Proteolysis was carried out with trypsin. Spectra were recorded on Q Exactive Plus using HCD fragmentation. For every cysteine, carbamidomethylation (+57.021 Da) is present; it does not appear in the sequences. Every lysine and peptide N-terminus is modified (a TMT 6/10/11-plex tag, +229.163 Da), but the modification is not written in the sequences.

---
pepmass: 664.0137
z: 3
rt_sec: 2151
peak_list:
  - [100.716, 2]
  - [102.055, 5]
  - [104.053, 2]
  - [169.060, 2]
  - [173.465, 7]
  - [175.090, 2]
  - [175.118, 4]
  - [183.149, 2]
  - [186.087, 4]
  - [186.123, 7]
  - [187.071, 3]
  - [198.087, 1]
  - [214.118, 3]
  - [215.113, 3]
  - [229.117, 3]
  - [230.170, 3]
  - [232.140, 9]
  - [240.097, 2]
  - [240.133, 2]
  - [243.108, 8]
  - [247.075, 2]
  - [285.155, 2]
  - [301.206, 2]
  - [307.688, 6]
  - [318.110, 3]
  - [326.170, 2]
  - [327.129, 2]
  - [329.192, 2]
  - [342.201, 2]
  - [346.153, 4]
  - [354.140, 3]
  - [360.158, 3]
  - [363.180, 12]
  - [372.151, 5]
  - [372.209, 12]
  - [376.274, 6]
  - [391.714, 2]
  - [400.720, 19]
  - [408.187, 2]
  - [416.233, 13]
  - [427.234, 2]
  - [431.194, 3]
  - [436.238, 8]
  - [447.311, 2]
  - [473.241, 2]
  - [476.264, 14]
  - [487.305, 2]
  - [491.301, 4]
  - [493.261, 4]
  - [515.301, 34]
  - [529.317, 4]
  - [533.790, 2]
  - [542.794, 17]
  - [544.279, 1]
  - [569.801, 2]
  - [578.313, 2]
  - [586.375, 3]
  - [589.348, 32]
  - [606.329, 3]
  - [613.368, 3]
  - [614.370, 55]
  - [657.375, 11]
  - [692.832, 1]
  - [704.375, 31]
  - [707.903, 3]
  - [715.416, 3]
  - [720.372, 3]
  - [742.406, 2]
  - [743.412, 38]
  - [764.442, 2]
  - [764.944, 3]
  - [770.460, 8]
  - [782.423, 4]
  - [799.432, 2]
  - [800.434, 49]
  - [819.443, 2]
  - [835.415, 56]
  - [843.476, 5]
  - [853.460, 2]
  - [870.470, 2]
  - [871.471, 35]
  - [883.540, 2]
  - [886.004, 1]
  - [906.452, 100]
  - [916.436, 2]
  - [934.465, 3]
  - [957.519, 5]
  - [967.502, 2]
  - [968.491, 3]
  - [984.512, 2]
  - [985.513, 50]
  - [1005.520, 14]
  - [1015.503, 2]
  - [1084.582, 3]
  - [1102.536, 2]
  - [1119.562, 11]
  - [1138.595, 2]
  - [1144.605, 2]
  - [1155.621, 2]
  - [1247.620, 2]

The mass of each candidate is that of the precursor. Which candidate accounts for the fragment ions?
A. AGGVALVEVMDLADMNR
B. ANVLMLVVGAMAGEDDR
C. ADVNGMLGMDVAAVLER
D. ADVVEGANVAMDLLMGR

Answer: D
Series b and y, matched ions: 2 for A, 2 for B, 4 for C and 21 for D.

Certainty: confident
Peaks accounted for: y8 906.452; y7 835.415; b4 614.370; b8 985.513; b6 800.434; b5 743.412; b7 871.471; b3 515.301; y5 589.348; y6 704.375; y9 1005.520; y4 476.264; b2 416.233; y3 363.180; y10 1119.562; y2 232.140; internal-GAN 243.108; internal-NV-CO 186.123; internal-EGAN 372.151; a7 843.476; immonium E 102.055; a8 957.519; y1 175.118; internal-AN 186.087; b6-H2O 782.423; y3-NH3 346.153; internal-MDL 360.158; a4 586.375; b8-NH3 968.491; internal-EG 187.071; whole tag 230.170; internal-AMD 318.110; b9 1084.582; internal-NV 214.118; internal-VE 229.117; internal-AMDL 431.194; a5 715.416; y2-NH3 215.113; y12 1247.620; a3 487.305; internal-ANV 285.155; b10-NH3 1138.595; internal-MDLL 473.241; internal-MD 247.075; b7-H2O 853.460; y10-NH3 1102.536; b8-H2O 967.502; immonium M 104.053; internal-DLL 342.201; b1 301.206; b10 1155.621; internal-EG-H2O 169.060